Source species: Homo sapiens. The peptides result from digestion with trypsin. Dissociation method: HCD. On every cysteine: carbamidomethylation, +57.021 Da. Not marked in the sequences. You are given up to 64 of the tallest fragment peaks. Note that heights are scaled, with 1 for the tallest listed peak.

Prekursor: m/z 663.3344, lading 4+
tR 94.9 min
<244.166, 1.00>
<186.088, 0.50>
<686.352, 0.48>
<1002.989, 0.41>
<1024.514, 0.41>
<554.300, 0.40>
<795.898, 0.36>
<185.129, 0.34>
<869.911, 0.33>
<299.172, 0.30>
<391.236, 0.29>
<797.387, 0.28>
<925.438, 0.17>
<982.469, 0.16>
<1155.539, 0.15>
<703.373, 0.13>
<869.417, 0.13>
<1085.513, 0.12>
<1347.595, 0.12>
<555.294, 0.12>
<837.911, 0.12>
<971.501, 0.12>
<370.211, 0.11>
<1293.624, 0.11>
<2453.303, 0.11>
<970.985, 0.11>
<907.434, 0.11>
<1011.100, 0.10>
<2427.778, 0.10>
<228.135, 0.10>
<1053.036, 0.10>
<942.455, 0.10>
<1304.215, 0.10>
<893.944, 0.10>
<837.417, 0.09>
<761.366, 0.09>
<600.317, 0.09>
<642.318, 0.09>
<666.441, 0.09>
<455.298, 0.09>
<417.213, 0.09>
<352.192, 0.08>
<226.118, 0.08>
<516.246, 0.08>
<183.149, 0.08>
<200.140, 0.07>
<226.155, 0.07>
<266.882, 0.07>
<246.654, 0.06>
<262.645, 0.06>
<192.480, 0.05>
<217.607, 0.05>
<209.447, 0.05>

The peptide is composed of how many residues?
Length: 23 residues.

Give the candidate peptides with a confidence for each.
#1 AIANLYGPLM[Oxidation]ALNHMVQQDYFPK - 98%

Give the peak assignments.
mz,ion
244.166,y2 +PK
391.236,y3 +F
554.300,y4 +Y
797.387,y6 +QD
925.438,y7 +Q
1024.514,y8 +V
1155.539,y9 +M
795.898,y13²⁺
869.417,y14²⁺ +M[Oxidation]
1002.989,y17²⁺ +GPL
185.129,b2 +AI
370.211,b4 +AN
703.373,b7 +LYG
226.155,y2-H2O
907.434,y7-H2O
837.417,y14-CH4SO²⁺
970.985,y17-CH4SO²⁺
352.192,b4-H2O
686.352,b7-NH3
186.088,int(AN)
200.140,int(NL-CO)
228.135,int(NL)
299.172,int(IAN)

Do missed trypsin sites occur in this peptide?
None.

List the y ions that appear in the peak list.
y2, y3, y4, y6, y7, y8, y9, y13, y14 and y17.

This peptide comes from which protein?
Ran GTPase-activating protein 1 (RANGAP1, P46060), residues 531 to 553.